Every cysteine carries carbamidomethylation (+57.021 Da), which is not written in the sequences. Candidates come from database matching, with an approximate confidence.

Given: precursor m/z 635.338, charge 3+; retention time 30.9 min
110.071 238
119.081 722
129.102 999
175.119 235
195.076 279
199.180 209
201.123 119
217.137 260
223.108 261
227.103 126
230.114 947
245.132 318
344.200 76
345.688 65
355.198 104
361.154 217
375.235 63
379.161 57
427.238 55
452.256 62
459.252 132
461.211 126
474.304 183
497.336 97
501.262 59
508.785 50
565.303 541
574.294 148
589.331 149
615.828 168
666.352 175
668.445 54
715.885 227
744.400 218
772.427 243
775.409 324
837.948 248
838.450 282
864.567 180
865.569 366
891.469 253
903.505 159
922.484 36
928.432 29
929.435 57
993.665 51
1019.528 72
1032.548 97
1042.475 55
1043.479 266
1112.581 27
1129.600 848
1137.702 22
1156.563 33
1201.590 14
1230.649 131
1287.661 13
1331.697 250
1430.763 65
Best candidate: TQMLVTTPEKWDVVTR
P(correct): 0.99
Modified residues: none
Calculated monoisotopic mass: 1902.9873 Da
Share of listed intensity explained: 56%
Backbone bonds with an ion: 13 of 15
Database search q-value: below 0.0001
Taxon: Homo sapiens
Precursor neutral mass: 1902.992 Da
Stretches of unproven order: T1-Q2, V14-T15
Peaks accounted for:
110.071 238 ?
119.081 722 ?
129.102 999 ?
175.119 235 y1
195.076 279 ?
199.180 209 ?
201.123 119 internal VT
217.137 260 internal ML-CO
223.108 261 ?
227.103 126 internal PE
230.114 947 b2
245.132 318 internal ML
344.200 76 internal MLV
345.688 65 ?
355.198 104 internal PEK
361.154 217 b3
375.235 63 y3
379.161 57 ?
427.238 55 ?
452.256 62 y7++
459.252 132 ?
461.211 126 ?
474.304 183 y4
497.336 97 ?
501.262 59 ?
508.785 50 ?
565.303 541 b10++
574.294 148 ?
589.331 149 y5
615.828 168 y10++
666.352 175 y11++
668.445 54 ?
715.885 227 y12++
744.400 218 ?
772.427 243 y13++
775.409 324 b7
837.948 248 y14++
838.450 282 y14++ isotope
864.567 180 ?
865.569 366 ?
891.469 253 ?
903.505 159 y7
922.484 36 ?
928.432 29 ?
929.435 57 ?
993.665 51 ?
1019.528 72 ?
1032.548 97 y8
1042.475 55 ?
1043.479 266 ?
1112.581 27 ?
1129.600 848 b10
1137.702 22 ?
1156.563 33 ?
1201.590 14 ?
1230.649 131 y10
1287.661 13 ?
1331.697 250 y11
1430.763 65 y12

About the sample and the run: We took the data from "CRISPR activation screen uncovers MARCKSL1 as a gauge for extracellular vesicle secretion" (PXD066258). The specimen is from Homo sapiens. The enzyme used for digestion was trypsin. Fragmentation | HCD.